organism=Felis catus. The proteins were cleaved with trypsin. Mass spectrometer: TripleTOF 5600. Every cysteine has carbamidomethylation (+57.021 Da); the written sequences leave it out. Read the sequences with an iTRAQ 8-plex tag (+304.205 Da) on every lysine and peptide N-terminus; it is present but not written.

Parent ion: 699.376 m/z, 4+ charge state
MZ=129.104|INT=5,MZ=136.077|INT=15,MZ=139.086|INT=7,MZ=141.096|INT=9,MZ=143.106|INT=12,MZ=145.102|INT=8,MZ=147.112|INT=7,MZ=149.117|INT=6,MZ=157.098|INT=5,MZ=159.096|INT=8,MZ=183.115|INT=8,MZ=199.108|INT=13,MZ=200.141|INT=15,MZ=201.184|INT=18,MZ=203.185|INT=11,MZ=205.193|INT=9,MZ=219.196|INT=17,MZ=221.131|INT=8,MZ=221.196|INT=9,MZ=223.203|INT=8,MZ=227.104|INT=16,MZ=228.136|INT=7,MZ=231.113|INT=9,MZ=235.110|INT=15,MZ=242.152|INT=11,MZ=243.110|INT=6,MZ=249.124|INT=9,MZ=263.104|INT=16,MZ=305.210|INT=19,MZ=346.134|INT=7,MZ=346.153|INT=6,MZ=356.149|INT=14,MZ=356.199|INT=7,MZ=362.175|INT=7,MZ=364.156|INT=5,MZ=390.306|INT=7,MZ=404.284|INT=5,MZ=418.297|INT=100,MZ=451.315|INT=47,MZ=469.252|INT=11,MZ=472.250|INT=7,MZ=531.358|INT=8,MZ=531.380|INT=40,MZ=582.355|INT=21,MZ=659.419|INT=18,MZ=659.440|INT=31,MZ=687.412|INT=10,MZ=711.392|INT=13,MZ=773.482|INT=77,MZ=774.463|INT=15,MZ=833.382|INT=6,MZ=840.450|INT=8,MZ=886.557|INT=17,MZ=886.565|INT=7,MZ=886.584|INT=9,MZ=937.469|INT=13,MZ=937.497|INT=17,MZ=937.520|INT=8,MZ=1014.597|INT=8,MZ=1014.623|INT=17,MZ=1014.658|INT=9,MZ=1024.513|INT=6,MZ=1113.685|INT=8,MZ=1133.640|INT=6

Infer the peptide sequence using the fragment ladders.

Precursor at m/z 699.376 and 4+, hence neutral mass 2793.475 Da.

y series read C-terminus first; origin at water plus a proton (19.018):
y1 451.315: +432.297 = K(+304.21)
y2 582.355: +131.040 = M
y3 711.392: +129.037 = E
y4 840.450: +129.058 = E
y5 937.497: +97.047 = P
y6 1024.513: +87.016 = S
Taking the last y ion from MH+ leaves 1769.97 = an unread stretch

Stepping through the b ions from the N-terminus, beginning from a proton (1.007):
b1 418.297: +417.290 = L/I with the terminal +304.21
b2 531.380: +113.083 = L/I
b3 659.440: +128.060 = Q
b4 773.482: +114.042 = N
b5 886.565: +113.083 = L/I
b6 1014.623: +128.058 = Q
b7 1113.685: +99.062 = V

Given the precursor mass, the b ion at 1113.685 and the y ion at 1024.513 break bonds that are 657.29 apart: an unread stretch

Partial sequence: LLQNLQV(657.29 Da)SPEEMK. Each L may be isoleucine.

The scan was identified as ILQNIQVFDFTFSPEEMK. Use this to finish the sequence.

FDFTF accounts for the 657.29 gap (calc. 657.280).
Calculated mass 2793.487 Da; observed 2793.475 Da.

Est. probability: 99%
Annotated peaks: 418.297 [b1], 773.482 [b4], 451.315 [y1], 531.380 [b2], 659.440 [b3], 582.355 [y2], 305.210 [cleaved tag], 1014.623 [b6], 937.497 [y5], 227.104 [internal PE], 263.104 [internal FD], 235.110 [internal FS], 200.141 [internal NI-CO], 711.392 [y3], 199.108 [internal PE-CO], 469.252 [y5^2], 231.113 [internal FT-H2O], 249.124 [internal FT], 840.450 [y4], 1113.685 [b7], 390.306 [a1], 228.136 [internal NI], 886.565 [b5], 356.199 [y3^2], 243.110 [internal QN], 1024.513 [y6]